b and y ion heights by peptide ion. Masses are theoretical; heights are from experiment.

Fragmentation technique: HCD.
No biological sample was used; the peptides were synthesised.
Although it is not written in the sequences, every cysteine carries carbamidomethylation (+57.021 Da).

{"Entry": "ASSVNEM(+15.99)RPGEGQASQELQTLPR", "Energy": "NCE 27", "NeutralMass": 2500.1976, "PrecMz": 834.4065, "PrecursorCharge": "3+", "ions": [[159.076,11,"b2+"],[272.172,100,"y2+"],[385.256,17,"y3+"],[486.303,43,"y4+"],[588.262,9,"b6+"],[614.362,54,"y5+"],[680.302,11,"b13++"],[715.820,20,"b14++"],[727.446,40,"y6+"],[805.910,29,"y15++"],[856.489,40,"y7+"],[883.961,23,"y16++"],[891.399,23,"b8+"],[957.479,26,"y17++"],[984.547,31,"y8+"],[1022.000,20,"y18++"],[1071.579,43,"y9+"],[1079.021,60,"y19++"],[1128.556,9,"y20++"],[1142.616,23,"y10+"],[1172.072,9,"y21++"],[1174.516,11,"b11+"],[1327.696,11,"y12+"]]}

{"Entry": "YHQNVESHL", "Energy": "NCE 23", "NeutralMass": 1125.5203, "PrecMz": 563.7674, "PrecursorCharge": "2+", "ions": [[269.161,11,"y2+"],[301.130,100,"b2+"],[356.193,19,"y3+"],[429.188,20,"b3+"],[482.236,71,"y8++"],[485.235,12,"y4+"],[498.220,45,"b8++"],[543.231,6,"b4+"],[584.304,7,"y5+"],[642.299,9,"b5+"],[698.347,28,"y6+"],[771.342,17,"b6+"],[826.405,87,"y7+"],[858.374,9,"b7+"]]}

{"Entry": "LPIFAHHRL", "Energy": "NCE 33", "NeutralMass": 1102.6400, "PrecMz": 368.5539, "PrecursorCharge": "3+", "ions": [[132.102,1,"y1+"],[211.144,37,"b2+"],[213.135,8,"y3++"],[281.664,53,"y4++"],[288.203,14,"y2+"],[317.183,26,"y5++"],[390.717,55,"y6++"],[425.262,62,"y3+"],[447.259,23,"y7++"],[495.785,4,"y8++"],[562.321,46,"y4+"],[633.358,64,"y5+"],[780.426,100,"y6+"],[893.510,18,"y7+"]]}

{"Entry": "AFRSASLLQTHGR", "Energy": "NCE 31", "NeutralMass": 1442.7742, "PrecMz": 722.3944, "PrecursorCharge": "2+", "ions": [[175.119,65,"y1+"],[219.113,24,"b2+"],[232.140,29,"y2+"],[369.199,30,"y3+"],[375.214,57,"b3+"],[462.246,11,"b4+"],[470.247,29,"y4+"],[533.283,7,"b5+"],[538.298,5,"b10++"],[598.306,31,"y5+"],[606.828,22,"b11++"],[613.342,27,"y11++"],[635.339,26,"b12++"],[686.876,15,"y12++"],[711.390,47,"y6+"],[733.399,15,"b7+"],[824.474,27,"y7+"],[846.483,21,"b8+"],[911.506,42,"y8+"],[974.542,32,"b9+"],[982.543,33,"y9+"],[1069.575,100,"y10+"],[1075.589,29,"b10+"],[1212.648,12,"b11+"],[1269.670,24,"b12+"]]}

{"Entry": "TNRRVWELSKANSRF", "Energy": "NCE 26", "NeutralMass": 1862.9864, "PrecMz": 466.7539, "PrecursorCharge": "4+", "ions": [[447.918,50,"b11+++"],[523.262,100,"y4+"],[571.807,100,"b9++"],[594.299,50,"y5+"],[635.854,100,"b10++"]]}